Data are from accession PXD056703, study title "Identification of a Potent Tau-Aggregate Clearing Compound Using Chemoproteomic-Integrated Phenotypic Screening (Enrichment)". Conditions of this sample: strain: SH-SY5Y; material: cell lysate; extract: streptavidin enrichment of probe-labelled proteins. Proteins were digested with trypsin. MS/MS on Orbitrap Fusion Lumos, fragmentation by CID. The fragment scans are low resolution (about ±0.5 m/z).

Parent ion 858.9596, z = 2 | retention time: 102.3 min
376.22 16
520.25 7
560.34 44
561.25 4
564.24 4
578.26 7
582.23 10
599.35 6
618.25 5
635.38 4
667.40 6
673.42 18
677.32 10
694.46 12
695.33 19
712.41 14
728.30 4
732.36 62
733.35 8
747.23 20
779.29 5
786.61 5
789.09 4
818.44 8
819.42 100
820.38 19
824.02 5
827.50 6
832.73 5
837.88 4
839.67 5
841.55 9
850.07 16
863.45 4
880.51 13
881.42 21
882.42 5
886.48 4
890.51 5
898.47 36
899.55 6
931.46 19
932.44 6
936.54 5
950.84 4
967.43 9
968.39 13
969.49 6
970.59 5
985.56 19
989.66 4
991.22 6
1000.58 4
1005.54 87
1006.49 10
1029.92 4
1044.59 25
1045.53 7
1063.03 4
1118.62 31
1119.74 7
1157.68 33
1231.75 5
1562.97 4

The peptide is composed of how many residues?
Residues: 15.

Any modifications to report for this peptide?
Yes. Reportable: a TMT 6/10/11-plex tag on K15.

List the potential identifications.
GGGVTNLLWSPDGSK(+229.16)
How sure: secure

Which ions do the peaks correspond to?
* 819.42 = y6
* 1005.54 = y7
* 732.36 = y5
* 898.47 = b9
* 1118.62 = y8
* 881.42 = b9-NH3
* 985.56 = b10
* 820.38 = y6 isotope
* 695.33 = b8-NH3
* 673.42 = y10++
* 376.22 = y1
* 850.07 = precursor-H2O++
* 712.41 = b8
* 968.39 = b10-NH3
* 880.51 = b9-H2O
* 694.46 = b8-H2O
* 582.23 = b7-NH3
* 1006.49 = y7 isotope
* 967.43 = b10-H2O
* 733.35 = y5 isotope
* 1119.74 = y8 isotope
* 520.25 = y3
* 899.55 = b9 isotope
* 599.35 = b7
* 969.49 = b10-NH3 isotope
* 882.42 = b9-NH3 isotope
* 618.25 = y4-NH3
* 1231.75 = y9
* 635.38 = y4